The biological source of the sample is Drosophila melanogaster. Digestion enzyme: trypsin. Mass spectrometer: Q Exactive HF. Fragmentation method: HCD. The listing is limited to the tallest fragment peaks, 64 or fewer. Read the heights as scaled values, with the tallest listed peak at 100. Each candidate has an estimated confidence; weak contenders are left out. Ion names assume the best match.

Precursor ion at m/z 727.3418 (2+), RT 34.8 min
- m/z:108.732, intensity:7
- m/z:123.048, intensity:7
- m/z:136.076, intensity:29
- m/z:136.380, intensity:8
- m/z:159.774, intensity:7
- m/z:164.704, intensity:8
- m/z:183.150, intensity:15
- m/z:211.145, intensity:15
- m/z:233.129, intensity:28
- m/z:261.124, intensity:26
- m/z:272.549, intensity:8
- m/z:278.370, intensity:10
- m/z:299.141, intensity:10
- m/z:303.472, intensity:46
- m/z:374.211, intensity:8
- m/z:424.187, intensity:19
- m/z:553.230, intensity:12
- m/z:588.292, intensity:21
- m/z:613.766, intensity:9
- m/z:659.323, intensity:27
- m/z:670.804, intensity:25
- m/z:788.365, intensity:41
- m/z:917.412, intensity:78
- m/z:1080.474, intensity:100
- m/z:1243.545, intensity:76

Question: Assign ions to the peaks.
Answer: 136.08 immonium Y, 183.15 a2, 211.15 b2, 233.13 int(PY-CO), 261.12 int(PY), 374.21 b3, 424.19 int(PYY), 553.23 int(PYYE), 588.29 y6, 613.77 y11-NH3 2+, 659.32 y7, 670.80 y12 2+, 788.37 y8, 917.41 y9, 1080.47 y10, 1243.55 y11

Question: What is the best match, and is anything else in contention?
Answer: LPYYEEANGNGAR
Probability: 0.99

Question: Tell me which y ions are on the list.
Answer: y6, y7, y8, y9, y10, y11 and y12.

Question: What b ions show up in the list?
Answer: b2 and b3.

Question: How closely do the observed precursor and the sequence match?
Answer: The error is +3.9 ppm relative to the theoretical m/z of 727.3390.

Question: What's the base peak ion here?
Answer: m/z 1080.474 is assigned as y10, that is, the last 10 residues (YEEANGNGAR), charge 1+.